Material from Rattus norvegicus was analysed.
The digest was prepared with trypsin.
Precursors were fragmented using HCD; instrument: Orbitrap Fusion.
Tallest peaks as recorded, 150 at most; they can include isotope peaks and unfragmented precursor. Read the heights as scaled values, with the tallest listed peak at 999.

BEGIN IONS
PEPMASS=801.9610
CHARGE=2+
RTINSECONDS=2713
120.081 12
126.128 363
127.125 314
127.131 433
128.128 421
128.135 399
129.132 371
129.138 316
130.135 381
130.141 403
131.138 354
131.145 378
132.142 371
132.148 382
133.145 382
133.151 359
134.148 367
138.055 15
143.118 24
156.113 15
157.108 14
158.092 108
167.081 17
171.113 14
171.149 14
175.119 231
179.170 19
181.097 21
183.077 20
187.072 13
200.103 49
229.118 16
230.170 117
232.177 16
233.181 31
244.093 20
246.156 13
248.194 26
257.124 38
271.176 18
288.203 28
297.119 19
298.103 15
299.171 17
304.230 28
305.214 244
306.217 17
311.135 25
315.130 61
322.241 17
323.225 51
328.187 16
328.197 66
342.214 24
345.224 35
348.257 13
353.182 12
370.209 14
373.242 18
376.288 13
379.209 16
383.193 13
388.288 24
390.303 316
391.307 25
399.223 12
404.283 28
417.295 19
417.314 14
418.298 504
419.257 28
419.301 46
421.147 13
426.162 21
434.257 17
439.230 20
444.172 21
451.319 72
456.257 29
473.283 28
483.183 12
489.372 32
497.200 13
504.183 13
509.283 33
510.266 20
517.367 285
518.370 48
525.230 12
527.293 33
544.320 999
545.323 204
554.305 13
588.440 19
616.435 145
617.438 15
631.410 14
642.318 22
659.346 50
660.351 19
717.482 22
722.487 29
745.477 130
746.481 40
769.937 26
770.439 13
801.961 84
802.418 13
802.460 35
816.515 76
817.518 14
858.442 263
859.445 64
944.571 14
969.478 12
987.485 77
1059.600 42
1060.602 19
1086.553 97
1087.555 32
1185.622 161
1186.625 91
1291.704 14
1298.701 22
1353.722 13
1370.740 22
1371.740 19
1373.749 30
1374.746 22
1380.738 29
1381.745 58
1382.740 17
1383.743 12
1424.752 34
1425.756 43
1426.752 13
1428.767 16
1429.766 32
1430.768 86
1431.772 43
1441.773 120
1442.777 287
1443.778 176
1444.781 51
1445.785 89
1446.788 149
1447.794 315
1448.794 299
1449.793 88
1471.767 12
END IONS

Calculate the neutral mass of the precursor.
1601.907 Da, where the mass equals 2 times (m/z − 1.00728).

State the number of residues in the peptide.
Residue count: 12.

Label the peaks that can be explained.
175.119  y1 +R
288.203  y2 +L
345.224  y3 +G
473.283  y4 +Q
544.320  y5 +A
659.346  y6 +D
858.442  y8 +AQ
987.485  y9 +E
1086.553  y10 +V
1185.622  y11 +V
418.298  b1 +(tmtpro)-I
517.367  b2 +V
616.435  b3 +V
745.477  b4 +E
816.515  b5 +A
944.571  b6 +Q
1059.600  b7 +D
157.108  y1-H2O
158.092  y1-NH3
271.176  y2-NH3
328.197  y3-NH3
456.257  y4-NH3
527.293  y5-NH3
642.318  y6-NH3
969.478  y9-H2O
1298.701  b10-NH3
390.303  a1
489.372  a2
588.440  a3
717.482  a4
801.961  precursor++
143.118  internal GL-CO
171.113  internal GL
187.072  internal DA
200.103  internal AQ
229.118  internal VE
244.093  internal QD
257.124  internal AQG
299.171  internal QGL
315.130  internal AQD
328.187  internal VVE
370.209  internal AQGL
399.223  internal VVEA
444.172  internal EAQD
305.214  whole tag
126.128  tag reporter
127.125  tag reporter
127.131  tag reporter
128.128  tag reporter
128.135  tag reporter
129.132  tag reporter
129.138  tag reporter
130.135  tag reporter
130.141  tag reporter
131.138  tag reporter
131.145  tag reporter
132.142  tag reporter
132.148  tag reporter
133.145  tag reporter
133.151  tag reporter
134.148  tag reporter
306.217  whole tag 13C
391.307  a1 13C
419.301  b1 13C
518.370  b2 13C
545.323  y5 13C
617.438  b3 13C
660.351  y6 13C
746.481  b4 13C
802.460  precursor++ 13C
817.518  b5 13C
859.445  y8 13C
1060.602  b7 13C
1087.555  y10 13C
1186.625  y11 13C

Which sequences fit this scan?
(tmtpro)-IVVEAQDAQGLR (very strong)

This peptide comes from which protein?
Cadherin-5 (Cdh5, F1M7E5), residues 215 to 226.

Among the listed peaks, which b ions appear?
b1, b2, b3, b4, b5, b6 and b7.

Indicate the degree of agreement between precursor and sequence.
Theoretical m/z 801.9604; mass error +0.8 ppm.